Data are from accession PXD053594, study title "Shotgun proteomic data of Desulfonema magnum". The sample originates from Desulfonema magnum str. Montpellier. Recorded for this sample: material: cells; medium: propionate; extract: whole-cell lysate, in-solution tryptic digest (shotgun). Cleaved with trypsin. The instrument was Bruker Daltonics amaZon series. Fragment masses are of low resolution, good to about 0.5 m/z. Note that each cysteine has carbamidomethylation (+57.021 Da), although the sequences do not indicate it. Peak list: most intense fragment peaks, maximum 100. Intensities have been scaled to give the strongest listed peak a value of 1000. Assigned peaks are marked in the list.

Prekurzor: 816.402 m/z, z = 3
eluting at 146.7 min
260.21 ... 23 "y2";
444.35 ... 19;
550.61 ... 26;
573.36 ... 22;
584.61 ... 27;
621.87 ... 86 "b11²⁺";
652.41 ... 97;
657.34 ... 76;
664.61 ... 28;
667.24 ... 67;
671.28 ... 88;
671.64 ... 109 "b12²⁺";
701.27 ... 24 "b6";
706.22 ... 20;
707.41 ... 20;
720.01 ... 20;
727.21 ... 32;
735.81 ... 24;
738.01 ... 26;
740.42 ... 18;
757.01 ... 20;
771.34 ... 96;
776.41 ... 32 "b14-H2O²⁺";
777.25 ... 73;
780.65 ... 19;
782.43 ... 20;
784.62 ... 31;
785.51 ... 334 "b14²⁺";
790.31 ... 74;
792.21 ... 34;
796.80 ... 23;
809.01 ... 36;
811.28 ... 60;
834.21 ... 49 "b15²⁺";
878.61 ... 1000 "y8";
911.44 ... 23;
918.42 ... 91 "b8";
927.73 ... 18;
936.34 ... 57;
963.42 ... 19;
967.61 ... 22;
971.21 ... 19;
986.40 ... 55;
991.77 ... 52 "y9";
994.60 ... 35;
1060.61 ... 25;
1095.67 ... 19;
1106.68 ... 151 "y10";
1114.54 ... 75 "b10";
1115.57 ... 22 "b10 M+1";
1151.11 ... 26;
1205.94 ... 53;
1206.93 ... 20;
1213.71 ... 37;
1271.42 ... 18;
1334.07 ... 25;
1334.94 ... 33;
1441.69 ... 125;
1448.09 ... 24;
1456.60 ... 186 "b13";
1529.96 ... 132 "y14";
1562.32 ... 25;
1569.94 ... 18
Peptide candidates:
  KPSCVEGCPVQVDIPGFIGFIK (0.99)
Modified residues: only the fixed ones
Formula: C111H175N27O31S2
Cleavages seen: 9 of 21
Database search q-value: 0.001
Protein match: Glutamate synthase (NADPH), homotetrameric (dnm_073720, A0A975BU42)
Taxon: Desulfonema magnum
Order not fixed by the main ion series: K1-E6, G7-C8, P9-V10, G16-F20, I21-K22